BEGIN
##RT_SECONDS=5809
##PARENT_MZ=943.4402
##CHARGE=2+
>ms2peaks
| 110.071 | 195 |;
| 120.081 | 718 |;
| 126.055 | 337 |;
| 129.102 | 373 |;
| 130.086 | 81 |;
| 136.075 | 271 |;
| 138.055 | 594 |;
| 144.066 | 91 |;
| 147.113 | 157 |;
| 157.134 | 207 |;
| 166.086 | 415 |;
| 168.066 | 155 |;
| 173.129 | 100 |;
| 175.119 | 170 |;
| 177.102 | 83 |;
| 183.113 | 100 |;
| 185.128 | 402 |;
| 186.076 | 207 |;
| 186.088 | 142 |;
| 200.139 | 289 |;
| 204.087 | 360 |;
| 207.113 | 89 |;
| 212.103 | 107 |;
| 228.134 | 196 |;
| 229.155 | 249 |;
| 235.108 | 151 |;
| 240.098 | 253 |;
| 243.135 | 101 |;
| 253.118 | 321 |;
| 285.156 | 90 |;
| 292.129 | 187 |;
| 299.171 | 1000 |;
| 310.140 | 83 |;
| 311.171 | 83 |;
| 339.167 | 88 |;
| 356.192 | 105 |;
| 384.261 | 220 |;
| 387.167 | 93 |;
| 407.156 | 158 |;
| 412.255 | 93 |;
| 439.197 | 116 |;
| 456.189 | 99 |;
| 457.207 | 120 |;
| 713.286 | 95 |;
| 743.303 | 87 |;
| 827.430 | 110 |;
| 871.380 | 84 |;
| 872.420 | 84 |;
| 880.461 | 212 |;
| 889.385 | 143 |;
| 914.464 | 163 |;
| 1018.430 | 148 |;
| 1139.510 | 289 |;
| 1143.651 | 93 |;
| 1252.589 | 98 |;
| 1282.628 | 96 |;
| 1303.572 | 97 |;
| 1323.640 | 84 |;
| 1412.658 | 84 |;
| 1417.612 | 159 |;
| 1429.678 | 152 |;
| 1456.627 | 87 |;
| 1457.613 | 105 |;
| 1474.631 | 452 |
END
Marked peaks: 120.081 = imm. F | 157.134 = a2 | 166.086 = y1 | 185.128 = b2 | 186.088 = int AN | 200.139 = int NL-CO | 228.134 = int NL | 235.108 = y2-H2O | 243.135 = int LE | 253.118 = y2 | 285.156 = int NLG | 292.129 = y3-H2O | 299.171 = b3 | 310.140 = y3 | 356.192 = int ANLG | 384.261 = a4 | 412.255 = b4 | 439.197 = y4-H2O | 457.207 = y4 | 827.430 = y7 | 914.464 = y8 | 1282.628 = b12-H2O | 1303.572 = y11 | 1412.658 = b13-NH3 | 1417.612 = y12 | 1429.678 = b13 | 1456.627 = y13-H2O | 1457.613 = y13-NH3 | 1474.631 = y13
Peptide matches:
- IANLGNC(+57.02)NDSKLEFGSF - confident, 99%
Modifications: carbamidomethylation on C7 | Molecular formula: C81H124N22O28S | Monoisotopic mass: 1884.8676 Da | Error: -0.9 ppm | Bonds covered: 11 of 16 | Protein: Protein S100-A14 (S100A14, Q3MHP3) | Protein's organism: Bos taurus | Measured neutral mass: 1884.866 Da | Termini: one end was not made by the enzyme | Order not shown by the fragments: I1-A2, C7-D9, K11-E13

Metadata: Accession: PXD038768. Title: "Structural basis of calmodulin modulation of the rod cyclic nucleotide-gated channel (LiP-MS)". Organism: Bos taurus. Rod outer segments in LiP buffer, calmodulin titration, 5 min proteinase K or water, boiled, deoxycholate, TCEP/iodoacetamide, trypsin/Lys-C, C18 cleanup; Easy-nLC 1200 C18 120 min gradient, Orbitrap Exploris 480, 41-window DIA; pooled DDA for library. Experimental condition: material: rod outer segment membranes. The protease used was trypsin. Peptides were fragmented with HCD and the spectra were recorded on Orbitrap Exploris 480.